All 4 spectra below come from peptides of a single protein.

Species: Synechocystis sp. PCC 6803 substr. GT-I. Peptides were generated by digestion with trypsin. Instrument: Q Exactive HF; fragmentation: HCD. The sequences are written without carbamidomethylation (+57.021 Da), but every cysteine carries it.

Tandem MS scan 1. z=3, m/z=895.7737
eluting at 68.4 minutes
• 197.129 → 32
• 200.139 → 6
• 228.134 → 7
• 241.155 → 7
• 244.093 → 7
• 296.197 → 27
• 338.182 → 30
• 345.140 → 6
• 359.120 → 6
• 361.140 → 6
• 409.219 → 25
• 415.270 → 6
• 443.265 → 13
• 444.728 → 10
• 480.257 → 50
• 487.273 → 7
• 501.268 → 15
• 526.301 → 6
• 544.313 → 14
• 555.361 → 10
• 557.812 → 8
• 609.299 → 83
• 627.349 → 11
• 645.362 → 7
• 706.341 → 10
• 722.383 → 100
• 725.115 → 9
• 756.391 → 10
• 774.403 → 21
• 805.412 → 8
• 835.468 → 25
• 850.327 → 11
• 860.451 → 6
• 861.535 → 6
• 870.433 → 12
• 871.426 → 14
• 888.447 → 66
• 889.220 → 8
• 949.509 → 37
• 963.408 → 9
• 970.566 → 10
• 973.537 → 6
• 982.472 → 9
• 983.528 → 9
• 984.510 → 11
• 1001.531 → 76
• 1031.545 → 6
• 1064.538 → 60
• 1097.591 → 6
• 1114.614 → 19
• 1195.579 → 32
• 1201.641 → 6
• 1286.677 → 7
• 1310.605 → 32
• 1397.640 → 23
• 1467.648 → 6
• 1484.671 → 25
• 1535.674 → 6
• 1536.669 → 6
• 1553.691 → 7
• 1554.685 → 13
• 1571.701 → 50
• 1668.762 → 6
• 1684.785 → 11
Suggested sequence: PVVFTTENILSSSDMDNLIEAAYR (99%)
What each peak is: {"b_2+": 197.129, "internal NI-CO": 200.139, "internal NI": 228.134, "internal EN": 244.093, "b_3+": 296.197, "y_2+": 338.182, "internal TEN": 345.140, "y_3+": 409.219, "a_4+": 415.270, "b_4+": 443.265, "y_4+": 480.257, "b_5-H2O+": 526.301, "b_5+": 544.313, "y_5+": 609.299, "b_6-H2O+": 627.349, "b_6+": 645.362, "y_6+": 722.383, "b_7-H2O+": 756.391, "b_7+": 774.403, "y_7+": 835.468, "a_8+": 860.451, "b_8-H2O+": 870.433, "b_8-NH3+": 871.426, "b_8+": 888.447, "y_8+": 949.509, "a_9+": 973.537, "b_9-H2O+": 983.528, "b_9-NH3+": 984.510, "b_9+": 1001.531, "y_9+": 1064.538, "b_10-NH3+": 1097.591, "b_10+": 1114.614, "y_10+": 1195.579, "b_11+": 1201.641, "y_11+": 1310.605, "y_12+": 1397.640, "y_13-NH3+": 1467.648, "y_13+": 1484.671, "y_14-H2O+": 1553.691, "y_14-NH3+": 1554.685, "y_14+": 1571.701, "y_15+": 1684.785}

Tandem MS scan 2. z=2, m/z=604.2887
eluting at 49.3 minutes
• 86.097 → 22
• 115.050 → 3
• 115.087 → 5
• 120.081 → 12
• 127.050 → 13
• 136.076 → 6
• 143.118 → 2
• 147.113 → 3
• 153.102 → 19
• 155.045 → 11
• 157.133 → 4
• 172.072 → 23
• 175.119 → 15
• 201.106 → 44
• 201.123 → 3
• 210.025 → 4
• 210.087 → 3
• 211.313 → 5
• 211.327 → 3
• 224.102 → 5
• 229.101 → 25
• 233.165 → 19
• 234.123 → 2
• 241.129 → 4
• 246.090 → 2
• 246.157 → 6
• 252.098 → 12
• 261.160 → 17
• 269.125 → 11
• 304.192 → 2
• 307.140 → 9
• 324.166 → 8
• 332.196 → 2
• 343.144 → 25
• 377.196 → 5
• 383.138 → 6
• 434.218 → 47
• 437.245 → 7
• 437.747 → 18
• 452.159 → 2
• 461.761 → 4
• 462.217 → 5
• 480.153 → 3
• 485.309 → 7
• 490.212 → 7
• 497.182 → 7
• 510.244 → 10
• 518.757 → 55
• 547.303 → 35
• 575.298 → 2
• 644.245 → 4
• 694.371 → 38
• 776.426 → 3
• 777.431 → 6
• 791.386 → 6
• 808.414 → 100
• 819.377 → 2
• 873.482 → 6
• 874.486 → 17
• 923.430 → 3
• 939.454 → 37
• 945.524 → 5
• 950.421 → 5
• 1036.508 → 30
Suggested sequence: GNPMNFLGMAR (99%)
What each peak is: {"imm(L/I)": 86.097, "imm(F)": 120.081, "b_2-NH3+": 155.045, "b_2+": 172.072, "y_1+": 175.119, "internal PM-CO": 201.106, "internal PM": 229.101, "internal FL-CO": 233.165, "a_3+": 241.129, "internal MN": 246.090, "y_2+": 246.157, "b_3-NH3+": 252.098, "internal FL": 261.160, "b_3+": 269.125, "internal NPM": 343.144, "y_3+": 377.196, "b_4-NH3+": 383.138, "y_4+": 434.218, "internal PMNF": 490.212, "b_5-NH3+": 497.182, "y_9-NH3++": 510.244, "y_9++": 518.757, "y_5+": 547.303, "b_6-NH3+": 644.245, "y_6+": 694.371, "y_7-NH3+": 791.386, "y_7+": 808.414, "y_8+": 939.454, "y_9+": 1036.508}

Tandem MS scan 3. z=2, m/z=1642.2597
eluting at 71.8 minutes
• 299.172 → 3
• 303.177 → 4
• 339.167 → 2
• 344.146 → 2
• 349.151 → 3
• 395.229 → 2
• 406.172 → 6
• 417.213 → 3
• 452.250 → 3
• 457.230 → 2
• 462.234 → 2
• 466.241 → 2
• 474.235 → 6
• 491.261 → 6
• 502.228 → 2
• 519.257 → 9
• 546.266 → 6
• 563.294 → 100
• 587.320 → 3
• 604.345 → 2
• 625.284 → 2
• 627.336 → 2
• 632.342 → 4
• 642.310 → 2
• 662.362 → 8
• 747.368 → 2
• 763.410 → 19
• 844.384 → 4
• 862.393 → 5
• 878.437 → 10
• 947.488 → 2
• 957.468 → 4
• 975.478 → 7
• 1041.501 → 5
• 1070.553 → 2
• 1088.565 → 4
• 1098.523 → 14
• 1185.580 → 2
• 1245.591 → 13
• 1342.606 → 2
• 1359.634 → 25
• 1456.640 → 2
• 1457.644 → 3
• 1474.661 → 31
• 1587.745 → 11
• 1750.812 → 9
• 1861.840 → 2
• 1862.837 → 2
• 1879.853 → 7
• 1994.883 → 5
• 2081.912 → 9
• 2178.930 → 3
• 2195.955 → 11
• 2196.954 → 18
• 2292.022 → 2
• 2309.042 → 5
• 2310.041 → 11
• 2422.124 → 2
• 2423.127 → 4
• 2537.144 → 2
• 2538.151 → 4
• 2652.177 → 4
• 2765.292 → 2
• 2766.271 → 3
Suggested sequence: GYQGLIDDLLNSDEYLN(deam)NFGYDTVPYQR (99%)
What each peak is: {"internal QGL": 299.172, "y_2+": 303.177, "internal IDD": 344.146, "b_3+": 349.151, "b_4+": 406.172, "internal LIDD": 457.230, "internal YQGL": 462.234, "y_3+": 466.241, "a_5+": 491.261, "b_5-NH3+": 502.228, "b_5+": 519.257, "y_4-NH3+": 546.266, "y_4+": 563.294, "a_6+": 604.345, "b_6+": 632.342, "y_5+": 662.362, "b_7+": 747.368, "y_6+": 763.410, "b_8-H2O+": 844.384, "b_8+": 862.393, "y_7+": 878.437, "a_9+": 947.488, "b_9-H2O+": 957.468, "b_9+": 975.478, "y_8+": 1041.501, "b_10-H2O+": 1070.553, "b_10+": 1088.565, "y_9+": 1098.523, "b_11-NH3+": 1185.580, "y_10+": 1245.591, "y_11-NH3+": 1342.606, "y_11+": 1359.634, "y_12-H2O+": 1456.640, "y_12-NH3+": 1457.644, "y_12+": 1474.661, "y_13+": 1587.745, "y_14+": 1750.812, "y_15-H2O+": 1861.840, "y_15-NH3+": 1862.837, "y_15+": 1879.853, "y_16+": 1994.883, "y_17+": 2081.912, "y_18-NH3+": 2178.930, "y_18+": 2195.955, "y_18+ 13C": 2196.954, "y_19-NH3+": 2292.022, "y_19+": 2309.042, "y_19+ 13C": 2310.041, "y_20+": 2422.124, "y_20+ 13C": 2423.127, "y_21+": 2537.144, "y_21+ 13C": 2538.151, "y_22+": 2652.177}

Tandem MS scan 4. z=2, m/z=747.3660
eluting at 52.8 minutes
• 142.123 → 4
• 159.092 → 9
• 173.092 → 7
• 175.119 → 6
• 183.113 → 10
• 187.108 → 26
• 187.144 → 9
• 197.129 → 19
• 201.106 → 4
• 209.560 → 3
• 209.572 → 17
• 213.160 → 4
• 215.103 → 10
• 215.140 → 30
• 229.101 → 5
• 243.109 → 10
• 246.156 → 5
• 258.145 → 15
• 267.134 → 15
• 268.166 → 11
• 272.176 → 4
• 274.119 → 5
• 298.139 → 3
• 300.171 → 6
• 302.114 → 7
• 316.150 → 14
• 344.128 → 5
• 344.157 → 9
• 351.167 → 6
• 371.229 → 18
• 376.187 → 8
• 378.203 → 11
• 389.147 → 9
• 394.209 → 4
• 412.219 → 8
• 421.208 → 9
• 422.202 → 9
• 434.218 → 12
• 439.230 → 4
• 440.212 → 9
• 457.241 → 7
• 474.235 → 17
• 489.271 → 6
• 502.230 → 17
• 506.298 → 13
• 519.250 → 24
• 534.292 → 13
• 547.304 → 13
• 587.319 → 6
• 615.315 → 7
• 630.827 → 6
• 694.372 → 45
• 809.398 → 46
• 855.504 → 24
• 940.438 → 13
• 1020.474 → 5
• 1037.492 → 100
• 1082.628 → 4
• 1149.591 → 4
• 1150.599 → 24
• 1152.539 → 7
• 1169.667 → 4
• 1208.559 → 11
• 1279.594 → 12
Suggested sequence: LTAGNPMN(deam)FLGMAR (99%)
What each peak is: {"internal TA": 173.092, "y_1+": 175.119, "a_2+": 187.144, "b_2-H2O+": 197.129, "internal PM-CO": 201.106, "b_2+": 215.140, "internal PM": 229.101, "internal AGN": 243.109, "y_2+": 246.156, "b_3-H2O+": 268.166, "internal PMN(deam)": 344.128, "internal TAGN": 344.157, "internal N(deam)FL": 376.187, "y_4+": 434.218, "b_5-H2O+": 439.230, "b_5-NH3+": 440.212, "b_5+": 457.241, "y_9++": 519.250, "y_5+": 547.304, "y_6+": 694.372, "y_7+": 809.398, "y_8+": 940.438, "y_9-NH3+": 1020.474, "y_9+": 1037.492, "y_11+": 1208.559, "y_12+": 1279.594}

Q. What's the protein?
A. Phycobilisome rod-core linker polypeptide CpcG (cpcG, P73093).

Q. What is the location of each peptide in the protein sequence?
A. PVVFTTENILSSSDMDNLIEAAYR (28-51), GYQGLIDDLLNSDEYLNNFGYDTVPYQR (133-160), LTAGNPMNFLGMAR (210-223), GNPMNFLGMAR (213-223).

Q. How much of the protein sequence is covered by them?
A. 66 of the 249 residues, or 27%.